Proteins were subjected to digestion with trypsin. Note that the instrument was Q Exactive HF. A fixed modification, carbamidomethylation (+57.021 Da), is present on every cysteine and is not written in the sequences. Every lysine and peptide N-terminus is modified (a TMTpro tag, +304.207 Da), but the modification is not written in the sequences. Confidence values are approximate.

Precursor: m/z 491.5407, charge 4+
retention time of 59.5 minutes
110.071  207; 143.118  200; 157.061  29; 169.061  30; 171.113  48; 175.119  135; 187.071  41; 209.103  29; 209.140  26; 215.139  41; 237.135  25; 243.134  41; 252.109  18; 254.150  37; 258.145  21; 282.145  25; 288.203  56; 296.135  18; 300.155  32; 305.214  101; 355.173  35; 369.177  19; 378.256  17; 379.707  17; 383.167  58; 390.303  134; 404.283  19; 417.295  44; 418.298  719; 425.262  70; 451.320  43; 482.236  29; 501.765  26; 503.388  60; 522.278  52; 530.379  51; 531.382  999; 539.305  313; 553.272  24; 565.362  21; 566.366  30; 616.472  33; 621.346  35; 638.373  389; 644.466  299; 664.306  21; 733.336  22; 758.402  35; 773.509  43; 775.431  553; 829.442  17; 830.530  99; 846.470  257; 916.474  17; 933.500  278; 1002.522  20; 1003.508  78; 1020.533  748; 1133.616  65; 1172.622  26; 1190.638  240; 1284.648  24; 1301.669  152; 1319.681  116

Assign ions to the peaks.
175.119 y1
288.203 y2
425.262 y3
539.305 y4
638.373 y5
775.431 y6
846.470 y7
933.500 y8
1020.533 y9
1133.616 y10
1190.638 y11
1319.681 y12
418.298 b1
531.382 b2
644.466 b3
773.509 b4
830.530 b5
522.278 y4-NH3
621.346 y5-NH3
758.402 y6-NH3
379.707 y6-NH3²⁺
829.442 y7-NH3
916.474 y8-NH3
1002.522 y9-H2O
1003.508 y9-NH3
501.765 y9-H2O²⁺
1172.622 y11-H2O
1301.669 y12-H2O
390.303 a1
503.388 a2
616.472 a3
143.118 internal GI-CO
169.061 internal EG-H2O
171.113 internal GI
187.071 internal EG
209.103 internal AH
209.140 internal HV-CO
215.139 internal LE-CO
237.135 internal HV
243.134 internal LE
252.109 internal NH
258.145 internal GIS
282.145 internal LEG-H2O
296.135 internal SAH
300.155 internal LEG
383.167 internal SSAH
110.071 imm H
305.214 cleaved tag

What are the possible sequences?
LLLEGISSAHVNHLR (99%)